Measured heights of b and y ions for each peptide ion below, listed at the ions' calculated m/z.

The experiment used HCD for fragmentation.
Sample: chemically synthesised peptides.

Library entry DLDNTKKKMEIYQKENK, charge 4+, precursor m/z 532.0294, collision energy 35
147.113 160 y1
229.118 210 b2
259.650 20 y4 2+
261.156 250 y2
344.145 30 b3
390.198 110 y3
405.211 90 y6 2+
437.564 10 y10 3+
461.753 70 y7 2+
472.264 20 b8 2+
480.262 20 y11 3+
518.293 180 y4
526.275 70 y8 2+
537.784 20 b9 2+
556.643 60 y13 3+
579.306 10 b14 3+
591.795 80 y9 2+
594.657 180 y14 3+
602.306 30 b10 2+
622.321 60 b15 3+
633.000 999 y15 3+
646.352 120 y5
655.842 70 y10 2+
658.848 60 b11 2+
670.694 60 y16 3+
719.890 70 y11 2+
740.379 30 b12 2+
783.937 40 y12 2+
804.409 10 b13 2+
809.415 160 y6
834.461 30 y13 2+
922.499 50 y7
1051.542 20 y8

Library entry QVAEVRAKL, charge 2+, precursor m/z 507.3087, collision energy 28
132.102 48 y1
228.134 190 b2
260.197 24 y2
299.171 24 b3
358.227 24 y6 2+
393.745 119 y7 2+
441.761 95 b8 2+
443.279 24 y8 2+
487.335 95 y4
586.404 214 y5
715.446 190 y6
786.483 999 y7
885.552 71 y8

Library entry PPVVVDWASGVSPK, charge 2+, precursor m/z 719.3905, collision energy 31
147.113 220 y1
195.113 160 b2
244.166 999 y2
294.181 410 b3
331.198 629 y3
393.250 589 b4
487.287 40 y5
492.318 340 b5
574.320 220 y6
607.345 380 b6
645.357 190 y7
670.864 519 y13 2+
793.424 50 b7
831.436 480 y8
864.461 170 b8
946.463 559 y9
951.493 200 b9
1008.515 210 b10
1045.531 669 y10
1107.583 90 b11
1144.600 549 y11
1194.615 190 b12
1243.668 250 y12
1340.721 270 y13

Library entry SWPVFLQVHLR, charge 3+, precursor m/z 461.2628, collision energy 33
175.119 140 y1
213.135 40 y3 2+
274.119 370 b2
288.203 130 y2
326.698 40 y5 2+
383.240 130 y6 2+
425.262 260 y3
456.774 320 y7 2+
506.309 110 y8 2+
524.330 310 y4
554.835 200 y9 2+
652.389 529 y5
765.473 460 y6
912.541 999 y7
1011.610 160 y8

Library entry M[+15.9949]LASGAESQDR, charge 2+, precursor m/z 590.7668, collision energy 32
175.119 140 y1
261.127 599 b2
290.146 20 y2
332.164 410 b3
418.204 20 y3
419.196 30 b4
460.707 10 y9 2+
505.237 140 y4
634.279 140 y5
705.316 110 y6
762.338 370 y7
849.370 979 y8
920.407 999 y9
1033.491 90 y10

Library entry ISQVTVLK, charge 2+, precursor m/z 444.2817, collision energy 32
147.113 80 y1
201.123 220 b2
260.197 130 y2
329.182 40 b3
359.265 60 y3
460.313 200 y4
529.298 40 b5
559.381 280 y5
687.440 280 y6
774.472 999 y7